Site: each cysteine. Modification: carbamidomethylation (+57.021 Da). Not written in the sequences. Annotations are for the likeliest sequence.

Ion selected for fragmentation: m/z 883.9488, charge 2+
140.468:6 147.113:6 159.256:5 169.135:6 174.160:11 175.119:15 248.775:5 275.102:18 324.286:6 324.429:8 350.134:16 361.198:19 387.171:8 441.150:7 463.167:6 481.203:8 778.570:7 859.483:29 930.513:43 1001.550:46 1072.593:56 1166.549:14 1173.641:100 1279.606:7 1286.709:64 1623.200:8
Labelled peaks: 175.12 is y1, 361.20 is y2, 859.48 is y7, 930.51 is y8, 1001.55 is y9, 1072.59 is y10, 1173.64 is y11, 1286.71 is y12, 350.13 is b3, 275.10 is b2-H2O, 463.17 is b4-H2O
Best match: EYGMLTAAASQGLIWR
Conf.: 99%
Calculated monoisotopic mass: 1765.8821 Da
Mass error: +0.5 ppm
Share of listed intensity explained: 79%
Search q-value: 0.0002
Source protein: 26S proteasome non-ATPase regulatory subunit 2 (rpn-1, Q9GZH5)
Protein's organism: Caenorhabditis elegans
Precursor neutral mass: 1765.883 Da

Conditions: Sample source (organism): Caenorhabditis elegans. Experimental condition: material: whole worm lysate, RNA bait pulldown; time: gravid adult; medium: NGM plates with E. coli HB101. The protease here was trypsin. Which instrument? Q Exactive. Fragments with a clear isotope pattern were recalculated as singly charged ions.